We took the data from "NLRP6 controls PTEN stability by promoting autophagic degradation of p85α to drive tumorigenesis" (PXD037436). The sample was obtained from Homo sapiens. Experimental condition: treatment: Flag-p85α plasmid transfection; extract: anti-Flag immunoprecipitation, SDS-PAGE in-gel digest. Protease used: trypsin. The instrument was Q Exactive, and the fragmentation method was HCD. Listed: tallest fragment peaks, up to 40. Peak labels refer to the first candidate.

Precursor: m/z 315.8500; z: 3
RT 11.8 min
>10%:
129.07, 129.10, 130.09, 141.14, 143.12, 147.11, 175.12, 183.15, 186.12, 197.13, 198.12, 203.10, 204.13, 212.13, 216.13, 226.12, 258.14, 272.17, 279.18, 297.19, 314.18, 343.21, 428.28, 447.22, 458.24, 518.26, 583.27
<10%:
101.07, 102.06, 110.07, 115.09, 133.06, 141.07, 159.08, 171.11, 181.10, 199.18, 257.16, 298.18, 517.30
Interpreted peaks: 101.07 (imm. Q) | 129.10 (y1-H2O) | 130.09 (y1-NH3) | 147.11 (y1) | 186.12 (y2-H2O) | 198.12 (b2-H2O) | 204.13 (y2) | 216.13 (b2) | 297.19 (b3-H2O) | 298.18 (b3-NH3) | 314.18 (y3-H2O) | 428.28 (b4) | 447.22 (y4) | 518.26 (y5)
Sequences that fit:
  KSVLADQGK, probability 99%
Precursor mass error: -1.0 ppm
Share of listed intensity explained: 46%
Backbone bonds with an ion: 5 of 8
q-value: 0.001
From protein: Bcl-2-associated transcription factor 1 (BCLAF1, Q9NYF8)
Taxon: Homo sapiens
Residues whose order the peaks leave open: K1-S2, V3-L4, D6-Q7